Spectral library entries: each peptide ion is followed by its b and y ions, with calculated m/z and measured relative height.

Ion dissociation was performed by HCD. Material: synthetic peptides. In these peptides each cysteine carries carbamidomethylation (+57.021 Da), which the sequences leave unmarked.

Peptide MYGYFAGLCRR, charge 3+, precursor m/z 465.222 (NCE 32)
(175.119,60) <y1>; (295.111,30) <b2>; (331.182,10) <y5++>; (352.133,10) <b3>; (366.700,30) <y6++>; (440.235,80) <y7++>
(521.766,80) <y8++>; (550.277,999) <y9++>; (631.809,659) <y10++>; (661.356,20) <y5>; (732.393,20) <y6>

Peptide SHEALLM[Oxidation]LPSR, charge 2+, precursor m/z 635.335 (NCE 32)
(175.119,50) <y1>; (225.098,999) <b2>; (354.141,410) <b3>; (359.204,100) <y3>; (425.178,210) <b4>; (472.288,80) <y4>
(538.262,140) <b5>; (591.819,140) <y10++>; (619.323,120) <y5>; (651.346,70) <b6>; (732.407,210) <y6>; (798.381,40) <b7>
(845.491,180) <y7>; (911.466,30) <b8>; (916.528,350) <y8>; (1045.571,549) <y9>

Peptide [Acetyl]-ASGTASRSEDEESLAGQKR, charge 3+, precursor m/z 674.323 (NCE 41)
(175.119,519) <y1>; (201.087,100) <b2>; (244.651,60) <y4++>; (258.108,90) <b3>; (280.169,130) <y5++>; (303.214,110) <y2>
(336.711,40) <y6++>; (359.156,50) <b4>; (380.227,20) <y7++>; (430.193,20) <b5>; (431.272,50) <y3>; (444.749,20) <y8++>
(488.294,609) <y4>; (559.331,999) <y5>; (672.415,320) <y6>; (759.447,460) <y7>; (796.387,80) <y14++>; (831.906,140) <y15++>
(882.430,90) <y16++>; (888.490,140) <y8>; (889.401,40) <b9>; (910.940,160) <y17++>; (954.456,170) <y18++>; (1004.428,240) <b10>
(1017.532,150) <y9>; (1132.559,50) <y10>; (1133.471,130) <b11>; (1262.513,90) <b12>; (1348.634,40) <y12>

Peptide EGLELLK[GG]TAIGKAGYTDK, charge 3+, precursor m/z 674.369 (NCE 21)
(147.113,90) <y1>; (187.071,90) <b2>; (300.155,160) <b3>; (391.706,30) <y7++>; (420.217,130) <y8++>; (429.198,120) <b4>
(476.759,60) <y9++>; (512.277,90) <y10++>; (542.282,130) <b5>; (562.801,220) <y11++>; (583.272,80) <y5>; (654.309,120) <y6>
(655.366,220) <b6>; (683.870,639) <y12++>; (719.917,60) <b13++>; (740.412,999) <y13++>; (796.954,969) <y14++>; (839.426,170) <y8>
(861.475,939) <y15++>; (918.017,90) <y16++>; (937.997,50) <b17++>; (946.528,60) <y17++>; (952.510,80) <y9>; (1069.589,50) <b9>
(1182.673,40) <b10>

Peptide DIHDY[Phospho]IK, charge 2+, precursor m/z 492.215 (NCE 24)
(147.113,130) <y1>; (229.118,50) <b2>; (366.177,110) <b3>; (378.160,999) <y5++>; (434.702,270) <y6++>; (481.204,40) <b4>
(503.227,60) <y3>; (618.253,210) <y4>; (724.234,50) <b5>; (755.312,230) <y5>; (837.318,90) <b6>